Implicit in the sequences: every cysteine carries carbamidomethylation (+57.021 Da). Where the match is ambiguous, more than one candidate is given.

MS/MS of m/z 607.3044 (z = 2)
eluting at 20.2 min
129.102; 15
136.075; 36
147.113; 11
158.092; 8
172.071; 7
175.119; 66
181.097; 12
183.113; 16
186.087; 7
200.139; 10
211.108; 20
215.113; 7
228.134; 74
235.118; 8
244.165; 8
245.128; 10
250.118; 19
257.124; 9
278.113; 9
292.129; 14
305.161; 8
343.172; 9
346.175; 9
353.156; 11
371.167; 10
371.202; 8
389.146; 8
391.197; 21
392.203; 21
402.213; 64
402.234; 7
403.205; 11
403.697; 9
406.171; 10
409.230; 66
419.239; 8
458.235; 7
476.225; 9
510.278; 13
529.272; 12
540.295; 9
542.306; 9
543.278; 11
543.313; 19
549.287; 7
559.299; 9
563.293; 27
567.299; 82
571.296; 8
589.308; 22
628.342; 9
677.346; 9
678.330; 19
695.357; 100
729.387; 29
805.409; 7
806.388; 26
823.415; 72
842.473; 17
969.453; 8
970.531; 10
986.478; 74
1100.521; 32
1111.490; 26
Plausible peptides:
1. INYQQGTPHR (prob. 90%)
Chemical formula: C52H80N18O16
Theoretical neutral mass: 1212.6000 Da
Error: -4.7 ppm
Protein match: Latexin (LXN, Q9BS40)
Neutral mass: 1212.594 Da
Assigned peaks: {"695.36": "y6", "567.30": "y5", "228.13": "b2", "986.48": "y8", "823.42": "y7", "175.12": "y1", "409.23": "y3", "136.08": "Imm-Y", "1100.52": "y9", "806.39": "y7-NH3", "392.20": "y3-NH3", "391.20": "b3", "211.11": "b2-NH3", "678.33": "y6-NH3", "250.12": "int(NY-CO)", "292.13": "int(YQ)", "510.28": "y4", "403.21": "y7-H2O++", "200.14": "a2", "406.17": "int(NYQ)", "403.70": "y7-NH3++", "677.35": "y6-H2O", "257.12": "int(QQ)", "278.11": "int(NY)", "235.12": "int(PH)", "969.45": "y8-NH3", "158.09": "y1-NH3", "805.41": "y7-H2O", "186.09": "int(QG)", "549.29": "y5-H2O"}

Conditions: Organism: Homo sapiens. Experimental condition: clinical group: histologically normal; time: fetal; material: gut; extract: basic reversed-phase peptide fractionation; method: basic reversed-phase fractionation, LTQ Orbitrap Elite; fraction: 19. Fragmentation was carried out by HCD.